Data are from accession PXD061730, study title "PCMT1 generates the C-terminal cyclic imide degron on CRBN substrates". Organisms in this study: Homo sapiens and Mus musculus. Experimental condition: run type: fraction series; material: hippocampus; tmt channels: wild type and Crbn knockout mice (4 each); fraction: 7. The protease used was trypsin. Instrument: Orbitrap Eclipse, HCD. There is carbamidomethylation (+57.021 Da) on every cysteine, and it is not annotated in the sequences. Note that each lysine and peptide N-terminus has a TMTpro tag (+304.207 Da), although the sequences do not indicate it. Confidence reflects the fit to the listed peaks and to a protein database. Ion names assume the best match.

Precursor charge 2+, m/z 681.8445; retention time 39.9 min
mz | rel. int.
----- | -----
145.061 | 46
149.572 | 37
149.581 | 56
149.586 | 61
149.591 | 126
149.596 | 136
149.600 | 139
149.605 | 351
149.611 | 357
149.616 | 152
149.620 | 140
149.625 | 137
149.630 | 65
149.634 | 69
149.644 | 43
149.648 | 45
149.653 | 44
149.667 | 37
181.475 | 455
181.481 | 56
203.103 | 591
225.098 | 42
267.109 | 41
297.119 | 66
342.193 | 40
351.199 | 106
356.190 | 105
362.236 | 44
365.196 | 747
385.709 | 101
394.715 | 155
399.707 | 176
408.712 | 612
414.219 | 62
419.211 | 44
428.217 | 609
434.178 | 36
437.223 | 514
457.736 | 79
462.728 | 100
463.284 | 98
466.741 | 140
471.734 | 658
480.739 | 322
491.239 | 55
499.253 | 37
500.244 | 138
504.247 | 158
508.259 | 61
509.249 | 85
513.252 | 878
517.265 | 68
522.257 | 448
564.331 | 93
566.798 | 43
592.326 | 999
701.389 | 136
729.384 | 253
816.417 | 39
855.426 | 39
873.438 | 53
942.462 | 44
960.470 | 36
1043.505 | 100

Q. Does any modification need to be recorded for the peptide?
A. The answer is no.

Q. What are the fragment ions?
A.
| m/z | ion |
|---|---|
| 145.061 | int SG |
| 203.103 | y2 |
| 225.098 | int HS |
| 267.109 | int EH |
| 362.236 | b1 |
| 399.707 | b5-H2O 2+ |
| 408.712 | b5 2+ |
| 428.217 | b6-H2O 2+ |
| 437.223 | b6 2+ |
| 463.284 | b2 |
| 471.734 | b7-H2O 2+ |
| 480.739 | b7 2+ |
| 522.257 | b8-H2O 2+ |
| 564.331 | a3 |
| 592.326 | b3 |
| 701.389 | a4 |
| 729.384 | b4 |
| 816.417 | b5 |
| 855.426 | b6-H2O |
| 873.438 | b6 |
| 942.462 | b7-H2O |
| 960.470 | b7 |
| 1043.505 | b8-H2O |

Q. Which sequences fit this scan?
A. GTEHSGSTVPS
P(correct): 0.99

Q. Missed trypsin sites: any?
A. Missed sites: 0.